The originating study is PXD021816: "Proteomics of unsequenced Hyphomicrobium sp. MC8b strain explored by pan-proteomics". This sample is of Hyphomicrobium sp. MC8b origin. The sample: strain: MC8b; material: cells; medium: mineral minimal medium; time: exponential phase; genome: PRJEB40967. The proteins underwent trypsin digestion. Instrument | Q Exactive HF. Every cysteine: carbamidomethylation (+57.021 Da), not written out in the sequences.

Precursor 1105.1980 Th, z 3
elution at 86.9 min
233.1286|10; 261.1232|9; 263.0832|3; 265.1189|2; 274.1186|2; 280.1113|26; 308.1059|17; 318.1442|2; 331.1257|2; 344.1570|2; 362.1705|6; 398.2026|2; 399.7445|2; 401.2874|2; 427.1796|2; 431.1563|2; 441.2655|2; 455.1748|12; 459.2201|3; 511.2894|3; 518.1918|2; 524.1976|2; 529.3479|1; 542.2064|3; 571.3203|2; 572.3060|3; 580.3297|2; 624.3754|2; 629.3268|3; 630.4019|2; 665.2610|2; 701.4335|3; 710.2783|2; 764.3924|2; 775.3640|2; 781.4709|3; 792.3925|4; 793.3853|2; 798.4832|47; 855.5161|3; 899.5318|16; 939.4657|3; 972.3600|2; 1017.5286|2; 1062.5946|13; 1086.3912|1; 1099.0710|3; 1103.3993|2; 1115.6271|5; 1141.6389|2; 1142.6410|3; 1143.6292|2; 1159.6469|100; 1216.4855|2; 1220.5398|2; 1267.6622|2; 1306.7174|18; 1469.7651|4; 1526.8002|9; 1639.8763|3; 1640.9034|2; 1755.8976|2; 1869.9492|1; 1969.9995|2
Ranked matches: {"CFFSWEDMIKTNDLGYFPYTPATQLIR": "99%"}
Mods: only the fixed ones; Monoisotopic mass: 3312.5624 Da; Error: +2.9 ppm; Intensity explained: 85%; Bonds covered: 19 of 26; From protein: Serine--glyoxylate aminotransferase (SAMN04488557_3114, A0A1I7NRR5); Residues: 227-253; Precursor neutral mass: 3312.572 Da; Order taken from the database: C1-F2, W5-D7, T11-D13, L25-R27
Matched peaks: 233.13 [PY-CO internal] | 261.12 [PY internal] | 265.12 [YT internal] | 274.12 [SW internal] | 280.11 [a_2] | 308.11 [b_2] | 331.13 [TND internal] | 362.17 [PYT internal] | 398.20 [PATQ internal] | 399.74 [y_7^2] | 401.29 [y_3] | 427.18 [a_3] | 431.16 [WED internal] | 441.27 [y_8-H2O^2] | 455.17 [b_3] | 459.22 [KTND internal] | 511.29 [PATQL internal] | 518.19 [SWED internal] | 524.20 [b_4-H2O] | 529.35 [y_4] | 542.21 [b_4] | 571.32 [y_10-H2O^2] | 580.33 [y_10^2] | 624.38 [PATQLI internal] | 630.40 [y_5] | 701.43 [y_6] | 710.28 [b_5-H2O] | 798.48 [y_7] | 899.53 [y_8] | 972.36 [b_7] | 1062.59 [y_9] | 1103.40 [b_8] | 1141.64 [y_10-H2O] | 1159.65 [y_10] | 1216.49 [b_9] | 1306.72 [y_11] | 1469.77 [y_12] | 1526.80 [y_13] | 1639.88 [y_14] | 1970.00 [y_17]